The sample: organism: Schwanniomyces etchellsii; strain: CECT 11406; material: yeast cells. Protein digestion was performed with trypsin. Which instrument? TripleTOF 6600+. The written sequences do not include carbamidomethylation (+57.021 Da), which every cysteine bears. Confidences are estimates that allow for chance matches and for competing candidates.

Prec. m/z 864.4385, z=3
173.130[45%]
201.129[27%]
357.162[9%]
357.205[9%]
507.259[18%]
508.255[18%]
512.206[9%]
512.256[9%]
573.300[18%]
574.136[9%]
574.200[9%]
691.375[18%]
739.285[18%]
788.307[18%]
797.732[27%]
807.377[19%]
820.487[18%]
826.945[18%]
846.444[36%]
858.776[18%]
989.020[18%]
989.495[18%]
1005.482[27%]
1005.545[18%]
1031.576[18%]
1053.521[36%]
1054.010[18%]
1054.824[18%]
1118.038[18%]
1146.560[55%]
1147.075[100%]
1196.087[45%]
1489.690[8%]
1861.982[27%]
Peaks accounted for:
mz,ion
507.259,y5
691.375,y7
1005.545,y11
846.444,y17^2+
1861.982,y19
989.020,y20^2+
1053.521,y21^2+
1118.038,y22^2+
1146.560,y23^2+
1196.087,y24^2+
797.732,y24^3+
173.130,a2
858.776,prec-NH3^3+
Peptide: SIVGEEDGLGVECLKGSGLIAGSTSR
Certainty: highly likely, 90%
Mods: only the fixed ones; Precursor error: +1.1 ppm; Intensity explained: 48%; Backbone bonds with an ion: 10 of 25; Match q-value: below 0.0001; Observed mass: 2590.294 Da